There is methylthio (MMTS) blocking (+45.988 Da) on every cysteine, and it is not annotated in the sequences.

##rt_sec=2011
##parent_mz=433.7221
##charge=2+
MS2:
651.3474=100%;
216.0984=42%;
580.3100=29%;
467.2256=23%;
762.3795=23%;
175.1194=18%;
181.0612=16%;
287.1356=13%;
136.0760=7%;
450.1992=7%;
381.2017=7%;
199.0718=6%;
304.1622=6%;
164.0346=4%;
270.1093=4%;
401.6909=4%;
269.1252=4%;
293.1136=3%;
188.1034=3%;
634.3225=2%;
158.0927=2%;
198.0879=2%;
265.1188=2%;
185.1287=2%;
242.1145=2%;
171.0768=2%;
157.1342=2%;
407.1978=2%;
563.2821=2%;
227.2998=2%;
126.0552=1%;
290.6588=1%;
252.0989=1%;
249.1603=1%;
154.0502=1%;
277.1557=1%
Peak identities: y1 175.1194; y2 304.1622; y3 467.2256; y4 580.3100; y4++ 290.6588; y5 651.3474; b2 216.0984; b3 287.1356; b5 563.2821; y1-NH3 158.0927; y3-NH3 450.1992; y5-NH3 634.3225; y6-NH3 762.3795; y6-H2O++ 381.2017; b2-H2O 198.0879; b2-NH3 199.0718; b3-H2O 269.1252; b3-NH3 270.1093; a2 188.1034; AL-CO internal 157.1342; AL internal 185.1287; LY-CO internal 249.1603; YE-CO internal 265.1188; LY internal 277.1557; YE internal 293.1136; imm. Y 136.0760
Leading candidate: SQALYER
Confidence: very strong, 99%
Chemical formula: C37H59N11O13; Error: +0.3 ppm; Explained intensity: 90%; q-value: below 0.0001; Protein's organism: Arabidopsis thaliana; Observed mass: 865.430 Da; Residues whose order the peaks leave open: S1-Q2

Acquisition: Origin (species): Arabidopsis thaliana. The sample: strain: Col-0; material: seedlings, 7-day-old; extract: streptavidin pull-down of biotinylated proteins, on-bead trypsin digest. Protease for the digest: trypsin. Recorded with HCD fragmentation (instrument: Orbitrap Exploris 480).